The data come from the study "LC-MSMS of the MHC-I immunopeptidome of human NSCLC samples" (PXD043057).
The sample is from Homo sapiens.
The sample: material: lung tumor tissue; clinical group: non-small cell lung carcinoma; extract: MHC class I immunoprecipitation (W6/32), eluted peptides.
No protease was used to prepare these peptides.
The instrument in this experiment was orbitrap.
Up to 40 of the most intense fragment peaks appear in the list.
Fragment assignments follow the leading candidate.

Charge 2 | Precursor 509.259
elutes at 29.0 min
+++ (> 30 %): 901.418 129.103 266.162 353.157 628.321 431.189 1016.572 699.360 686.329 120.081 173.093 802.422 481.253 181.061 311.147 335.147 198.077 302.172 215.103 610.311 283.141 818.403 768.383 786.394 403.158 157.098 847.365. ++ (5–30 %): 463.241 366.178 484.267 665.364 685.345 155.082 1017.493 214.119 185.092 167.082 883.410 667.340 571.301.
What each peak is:
| m/z | ion |
|---|---|
| 665.36 | y6 |
| 802.42 | y7 +H |
| 353.16 | b3 +SQH |
| 481.25 | b4 +K |
| 628.32 | b5 +F |
| 699.36 | b6 +A |
| 786.39 | b7 +S |
| 214.12 | y2-H2O |
| 215.10 | y2-NH3 |
| 335.15 | b3-H2O |
| 463.24 | b4-H2O |
| 610.31 | b5-H2O |
| 768.38 | b7-H2O |
| 883.41 | b8-NH3 |
| 484.27 | internal HKFA |
| 120.08 | Imm-F |
Proposed sequence: SQHKFASNV (99%)
Molecular formula: C44H68N14O14
Bond coverage: 6 of 8
Residues whose order the peaks leave open: S1-Q2, N8-V9